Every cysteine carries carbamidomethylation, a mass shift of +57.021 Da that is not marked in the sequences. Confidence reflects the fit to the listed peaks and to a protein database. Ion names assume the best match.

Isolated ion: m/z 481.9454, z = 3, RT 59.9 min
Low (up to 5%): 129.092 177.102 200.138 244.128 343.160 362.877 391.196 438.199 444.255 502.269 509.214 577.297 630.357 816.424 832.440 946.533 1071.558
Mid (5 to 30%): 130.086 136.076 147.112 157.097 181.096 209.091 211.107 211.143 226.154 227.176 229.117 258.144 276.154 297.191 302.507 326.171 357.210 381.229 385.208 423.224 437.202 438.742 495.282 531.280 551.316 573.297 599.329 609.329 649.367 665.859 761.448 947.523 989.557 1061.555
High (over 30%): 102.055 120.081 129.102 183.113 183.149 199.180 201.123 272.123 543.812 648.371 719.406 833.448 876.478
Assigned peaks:
ion	m/z
a2	199.180
F immonium	120.081
y1-H2O	129.102
y6	719.406
E immonium	102.055
int(GVD)	272.123
b9-NH3	876.478
y7	833.448
y1	147.112
y11++	609.329
y3	423.224
b2	227.176
y9	1061.555
y1-NH3	130.086
int(IGVD)	385.208
int(PAK)	297.191
y2-H2O	258.144
y9++	531.280
y4	551.316
y2	276.154
y8	946.533
y7-NH3	816.424
int(DIN)	343.160
int(PAKF)	444.255
Top hit: IIGVDINPAKFEK [0.95]
Modifications: none | Elemental formula: C67H110N16O19 | Calculated mass: 1442.8133 Da | Error: +0.7 ppm | Bonds covered: 9 of 12 | Species: Nasonia vitripennis | Measured neutral mass: 1442.814 Da

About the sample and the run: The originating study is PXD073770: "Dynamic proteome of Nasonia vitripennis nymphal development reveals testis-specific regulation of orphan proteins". Sample organism: Nasonia vitripennis. The enzyme used for digestion was trypsin. Measurements were performed with Q Exactive HF as the instrument.